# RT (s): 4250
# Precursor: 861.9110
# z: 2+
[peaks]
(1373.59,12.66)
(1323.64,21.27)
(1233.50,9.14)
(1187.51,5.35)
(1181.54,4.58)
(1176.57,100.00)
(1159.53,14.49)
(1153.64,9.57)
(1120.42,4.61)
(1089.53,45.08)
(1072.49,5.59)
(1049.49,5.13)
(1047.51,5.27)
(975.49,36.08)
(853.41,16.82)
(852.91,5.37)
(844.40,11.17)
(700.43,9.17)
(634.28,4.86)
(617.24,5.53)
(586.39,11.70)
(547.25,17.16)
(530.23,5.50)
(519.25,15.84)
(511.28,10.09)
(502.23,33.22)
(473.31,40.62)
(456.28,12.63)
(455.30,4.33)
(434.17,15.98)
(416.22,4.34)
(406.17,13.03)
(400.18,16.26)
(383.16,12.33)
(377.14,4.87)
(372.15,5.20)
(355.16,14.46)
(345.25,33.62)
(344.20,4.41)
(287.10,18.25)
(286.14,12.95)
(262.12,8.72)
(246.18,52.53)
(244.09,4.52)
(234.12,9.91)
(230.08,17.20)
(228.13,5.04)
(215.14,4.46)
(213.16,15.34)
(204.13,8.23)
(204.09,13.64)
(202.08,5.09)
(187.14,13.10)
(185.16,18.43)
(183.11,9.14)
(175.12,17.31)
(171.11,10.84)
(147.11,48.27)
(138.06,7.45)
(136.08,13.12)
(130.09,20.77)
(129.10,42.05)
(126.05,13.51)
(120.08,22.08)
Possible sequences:
  IGDNFSNDC[+57.0215]NIQVVK [99%]
Theoretical neutral mass: 1721.8043 Da | Error: +1.8 ppm | Explained intensity: 68% | Cleavages seen: 12 of 14 | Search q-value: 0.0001 | Precursor neutral mass: 1721.807 Da
Interpreted peaks: 120.08 [imm. F], 129.10 [y1-H2O], 130.09 [y1-NH3], 147.11 [y1], 171.11 [b2], 202.08 [int SN], 228.13 [int NI], 230.08 [int DN], 234.12 [int NF-CO], 246.18 [y2], 262.12 [int NF], 286.14 [b3], 287.10 [int GDN], 345.25 [y3], 377.14 [int DNF], 383.16 [b4-NH3], 400.18 [b4], 434.17 [int GDNF], 456.28 [y4-NH3], 473.31 [y4], 519.25 [a5], 530.23 [b5-NH3], 547.25 [b5], 586.39 [y5], 634.28 [b6], 700.43 [y6], 852.91 [precursor-H2O++], 975.49 [y8], 1089.53 [y9], 1159.53 [y10-NH3], 1176.57 [y10], 1323.64 [y11]

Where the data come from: Protease: trypsin.